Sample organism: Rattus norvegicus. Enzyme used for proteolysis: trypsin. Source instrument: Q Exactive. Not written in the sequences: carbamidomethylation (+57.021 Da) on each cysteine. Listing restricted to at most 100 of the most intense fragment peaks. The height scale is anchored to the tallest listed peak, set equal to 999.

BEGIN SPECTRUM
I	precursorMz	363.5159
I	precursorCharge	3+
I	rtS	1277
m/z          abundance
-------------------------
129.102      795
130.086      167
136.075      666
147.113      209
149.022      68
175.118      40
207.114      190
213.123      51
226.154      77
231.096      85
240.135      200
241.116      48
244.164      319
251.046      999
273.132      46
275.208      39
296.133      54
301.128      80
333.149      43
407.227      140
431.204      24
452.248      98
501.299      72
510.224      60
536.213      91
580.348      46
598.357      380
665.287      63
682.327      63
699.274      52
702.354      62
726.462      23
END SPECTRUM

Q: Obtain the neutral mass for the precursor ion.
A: In daltons, 1087.526, from (m/z − 1.00728) × 3.

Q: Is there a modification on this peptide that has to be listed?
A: No, none.

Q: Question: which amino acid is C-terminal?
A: K, lysine.

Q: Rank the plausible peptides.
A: KEEGTHYPK - 99%

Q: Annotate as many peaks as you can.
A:
y1-18: 129.102
y1-17: 130.086
imm Y: 136.075
y1: 147.113
y2-18: 226.154
b2-18: 240.135
b2-17: 241.116
y2: 244.164
b5^2: 273.132
int GTH: 296.133
b6-17^2: 333.149
y3: 407.227
b6-17: 665.287
b6: 682.327
y6: 702.354

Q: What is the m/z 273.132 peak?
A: The ion b5^2 accounts for m/z 273.132: the first 5 residues (KEEGT), charge 2+.

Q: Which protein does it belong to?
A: Interferon activated gene 204 (Mnda, Q5U2R8), residues 420 to 428.

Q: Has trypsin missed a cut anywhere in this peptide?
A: 1 missed, following K1.

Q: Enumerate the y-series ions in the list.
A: y1, y2, y3 and y6.